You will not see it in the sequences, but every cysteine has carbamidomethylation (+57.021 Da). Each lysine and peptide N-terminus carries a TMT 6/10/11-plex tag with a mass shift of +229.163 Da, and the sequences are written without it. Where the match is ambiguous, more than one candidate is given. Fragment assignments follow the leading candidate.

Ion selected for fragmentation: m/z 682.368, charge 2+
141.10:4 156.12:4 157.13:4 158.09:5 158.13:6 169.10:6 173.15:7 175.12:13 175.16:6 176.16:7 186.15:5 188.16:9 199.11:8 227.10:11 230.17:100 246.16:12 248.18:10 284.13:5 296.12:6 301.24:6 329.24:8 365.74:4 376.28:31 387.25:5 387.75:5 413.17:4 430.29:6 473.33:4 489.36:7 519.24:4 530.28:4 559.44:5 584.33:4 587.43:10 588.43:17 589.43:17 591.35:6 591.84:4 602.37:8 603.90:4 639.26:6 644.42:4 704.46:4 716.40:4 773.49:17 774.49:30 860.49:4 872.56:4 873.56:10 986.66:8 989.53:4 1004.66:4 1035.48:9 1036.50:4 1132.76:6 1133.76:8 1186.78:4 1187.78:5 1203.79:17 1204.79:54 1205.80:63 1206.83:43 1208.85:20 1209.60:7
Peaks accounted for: 175.12 y1 +R, 246.16 y2 +A, 1035.48 y9, 329.24 b1 +V, 430.29 b2 +T, 644.42 b4 +LT, 860.49 b6 +SE, 989.53 b7 +E, 158.09 y1-NH3, 301.24 a1, 230.17 cleaved tag
Proposed sequence: VTLTSEEEAR (good)
Mods: only the fixed ones | Formula: C54[13C]4H99N14[15N]O22 | Calculated monoisotopic mass: 1362.7194 Da | Explained intensity: 24% | From protein: L-lactate dehydrogenase A chain (LDHA, P00338) | Location: 306-315 | Species: Homo sapiens | Neutral mass: 1362.721 Da | Order not fixed by the main ion series: L3-T4, S5-E6

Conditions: The sample was sourced from Homo sapiens. The sample: strain: SaOS-2; material: osteosarcoma cells; tmt mix: MST4 overexpression and empty vector control, three replicates each. The digest was prepared with trypsin. Data were collected with HCD fragmentation on Orbitrap Fusion.